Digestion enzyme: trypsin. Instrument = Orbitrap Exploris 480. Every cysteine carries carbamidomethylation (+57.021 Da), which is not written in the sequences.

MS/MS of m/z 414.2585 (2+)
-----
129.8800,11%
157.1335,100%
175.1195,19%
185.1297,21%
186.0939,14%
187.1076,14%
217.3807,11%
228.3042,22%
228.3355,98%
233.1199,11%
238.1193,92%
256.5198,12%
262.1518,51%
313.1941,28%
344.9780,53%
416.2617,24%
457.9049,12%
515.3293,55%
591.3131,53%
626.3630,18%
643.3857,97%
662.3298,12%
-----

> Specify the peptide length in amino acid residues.
7 residues.

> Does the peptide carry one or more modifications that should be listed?
No.

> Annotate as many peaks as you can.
{"157.13": "a2", "175.12": "y1", "185.13": "b2", "416.26": "y3", "515.33": "y4", "626.36": "y5-NH3", "643.39": "y5"}

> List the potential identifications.
AIQVLQR
Confidence: very strong, 99%

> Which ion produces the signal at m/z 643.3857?
At m/z 643.3857 the ion is y5, which denotes the last 5 residues (QVLQR), charge 1+.

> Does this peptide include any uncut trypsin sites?
Count: 0.

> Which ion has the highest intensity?
The ion a2 gives the peak at m/z 157.1335; it corresponds to the first 2 residues (AI), charge 1+, minus CO.